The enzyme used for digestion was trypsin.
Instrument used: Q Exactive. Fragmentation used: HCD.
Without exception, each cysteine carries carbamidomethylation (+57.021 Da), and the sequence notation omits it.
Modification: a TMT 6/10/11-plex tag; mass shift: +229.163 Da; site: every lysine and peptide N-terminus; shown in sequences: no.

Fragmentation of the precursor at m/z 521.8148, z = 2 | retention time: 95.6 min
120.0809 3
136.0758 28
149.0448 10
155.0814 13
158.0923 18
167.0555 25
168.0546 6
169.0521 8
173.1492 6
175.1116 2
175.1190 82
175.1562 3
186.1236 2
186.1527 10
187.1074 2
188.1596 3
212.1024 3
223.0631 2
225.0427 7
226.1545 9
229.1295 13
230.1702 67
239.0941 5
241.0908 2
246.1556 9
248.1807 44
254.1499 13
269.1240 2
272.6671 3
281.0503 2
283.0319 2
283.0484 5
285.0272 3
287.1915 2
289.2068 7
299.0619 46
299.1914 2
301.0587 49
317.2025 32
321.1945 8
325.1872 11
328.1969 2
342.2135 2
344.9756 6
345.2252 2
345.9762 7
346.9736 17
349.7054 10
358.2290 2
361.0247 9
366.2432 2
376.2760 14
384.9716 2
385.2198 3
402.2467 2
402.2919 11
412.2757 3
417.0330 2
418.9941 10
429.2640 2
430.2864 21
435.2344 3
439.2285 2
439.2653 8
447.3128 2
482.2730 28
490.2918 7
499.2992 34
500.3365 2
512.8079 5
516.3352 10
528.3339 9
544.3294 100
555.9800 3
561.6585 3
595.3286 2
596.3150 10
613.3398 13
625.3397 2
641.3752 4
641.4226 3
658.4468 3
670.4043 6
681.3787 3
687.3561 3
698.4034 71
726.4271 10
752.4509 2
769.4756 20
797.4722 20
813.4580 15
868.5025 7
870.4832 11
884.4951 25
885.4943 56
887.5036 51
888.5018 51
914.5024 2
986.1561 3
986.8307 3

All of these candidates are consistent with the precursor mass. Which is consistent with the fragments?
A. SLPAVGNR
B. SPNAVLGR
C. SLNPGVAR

Answer: C
b and y ions matched in the spectrum: 6 for A, 6 for B and 13 for C.

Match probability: 0.99
Peak annotations:
m/z 158.0923: y1-NH3
m/z 175.1190: y1
m/z 229.1295: y2-NH3
m/z 230.1702: cleaved tag
m/z 246.1556: y2
m/z 254.1499: int. PGV
m/z 269.1240: int. NPG
m/z 289.2068: a1
m/z 317.2025: b1
m/z 325.1872: int. LNP
m/z 328.1969: y3-NH3
m/z 345.2252: y3
m/z 385.2198: y4-NH3
m/z 402.2467: y4
m/z 402.2919: a2
m/z 412.2757: b2-H2O
m/z 430.2864: b2
m/z 482.2730: y5-NH3
m/z 499.2992: y5
m/z 512.8079: precursor-H2O(2+)
m/z 516.3352: a3
m/z 544.3294: b3
m/z 596.3150: y6-NH3
m/z 613.3398: y6
m/z 670.4043: a5
m/z 681.3787: b5-NH3
m/z 698.4034: b5
m/z 726.4271: y7
m/z 769.4756: a6
m/z 797.4722: b6
m/z 868.5025: b7